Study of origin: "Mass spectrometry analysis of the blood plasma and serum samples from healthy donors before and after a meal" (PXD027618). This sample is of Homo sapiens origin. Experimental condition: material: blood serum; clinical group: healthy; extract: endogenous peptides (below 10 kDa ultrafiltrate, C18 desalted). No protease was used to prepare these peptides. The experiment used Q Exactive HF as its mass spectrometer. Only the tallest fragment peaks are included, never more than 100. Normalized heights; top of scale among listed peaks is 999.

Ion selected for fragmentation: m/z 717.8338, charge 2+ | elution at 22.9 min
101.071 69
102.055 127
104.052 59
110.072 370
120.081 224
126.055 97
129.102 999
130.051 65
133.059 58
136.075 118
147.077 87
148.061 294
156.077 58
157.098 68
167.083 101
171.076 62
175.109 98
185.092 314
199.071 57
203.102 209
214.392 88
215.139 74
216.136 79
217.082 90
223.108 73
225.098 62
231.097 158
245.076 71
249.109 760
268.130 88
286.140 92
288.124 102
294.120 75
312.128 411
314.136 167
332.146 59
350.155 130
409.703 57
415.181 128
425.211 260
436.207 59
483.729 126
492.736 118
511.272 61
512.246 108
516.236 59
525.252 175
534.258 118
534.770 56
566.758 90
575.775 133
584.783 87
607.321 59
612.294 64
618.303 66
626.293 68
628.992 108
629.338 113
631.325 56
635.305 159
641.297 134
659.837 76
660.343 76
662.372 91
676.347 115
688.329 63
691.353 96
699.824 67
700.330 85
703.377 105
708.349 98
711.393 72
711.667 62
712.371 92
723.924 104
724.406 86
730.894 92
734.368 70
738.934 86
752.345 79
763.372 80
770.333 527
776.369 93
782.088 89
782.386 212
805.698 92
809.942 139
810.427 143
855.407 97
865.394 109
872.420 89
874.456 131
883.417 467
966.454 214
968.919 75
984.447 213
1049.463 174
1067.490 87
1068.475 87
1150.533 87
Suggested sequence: SSHISEELTTTTE (confidence 99%)
PTMs: none
Theoretical neutral mass: 1433.6522 Da
Backbone bonds with an ion: 10 of 12
Species: Homo sapiens
Residues the ladder does not order: S1-H3
Annotated peaks:
m/z 249.109: y2+
m/z 770.333: b7+
m/z 883.417: b8+
m/z 312.128: b3+
m/z 110.072: Imm-H
m/z 148.061: y1+
m/z 425.211: b4+
m/z 966.454: b9-H2O+
m/z 635.305: b12-H2O++
m/z 231.097: y2-H2O+
m/z 641.297: b6+
m/z 350.155: y3+
m/z 102.055: Imm-E
m/z 483.729: b9-H2O++
m/z 492.736: b9++
m/z 534.258: b10-H2O++
m/z 512.246: b5+
m/z 776.369: y7-H2O+
m/z 584.783: b11-H2O++
m/z 147.077: a2+
m/z 1067.490: b10-H2O+
m/z 294.120: b3-H2O+
m/z 130.051: y1-H2O+
m/z 332.146: y3-H2O+